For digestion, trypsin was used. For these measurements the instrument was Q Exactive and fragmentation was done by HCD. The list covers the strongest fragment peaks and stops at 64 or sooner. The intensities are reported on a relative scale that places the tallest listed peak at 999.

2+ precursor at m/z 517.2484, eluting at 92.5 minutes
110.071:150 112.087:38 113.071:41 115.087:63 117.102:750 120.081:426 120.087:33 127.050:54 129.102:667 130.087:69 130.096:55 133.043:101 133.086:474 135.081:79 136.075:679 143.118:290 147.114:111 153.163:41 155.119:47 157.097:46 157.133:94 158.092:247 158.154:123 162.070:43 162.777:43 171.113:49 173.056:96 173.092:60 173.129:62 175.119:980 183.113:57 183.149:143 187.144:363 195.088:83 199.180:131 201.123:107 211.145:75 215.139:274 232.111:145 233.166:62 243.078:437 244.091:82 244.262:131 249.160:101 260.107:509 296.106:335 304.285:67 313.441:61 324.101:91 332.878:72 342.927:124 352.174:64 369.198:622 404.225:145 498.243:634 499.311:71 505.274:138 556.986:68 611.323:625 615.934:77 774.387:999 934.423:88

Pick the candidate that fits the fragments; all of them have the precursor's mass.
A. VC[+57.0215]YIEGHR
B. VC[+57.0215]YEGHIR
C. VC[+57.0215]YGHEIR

The answer is A, VC[+57.0215]YIEGHR.

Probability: 99%
Peaks accounted for: y1 (175.12) | y3 (369.20) | y4 (498.24) | y5 (611.32) | y6 (774.39) | y7 (934.42) | b2 (260.11) | y1-NH3 (158.09) | y3-NH3 (352.17) | a2 (232.11) | internal GH (195.09) | internal C[+57.0215]Y-CO (296.11) | internal C[+57.0215]Y (324.10) | imm H (110.07) | imm R-NH3 (112.09) | imm C(cam) (133.04) | imm Y (136.08)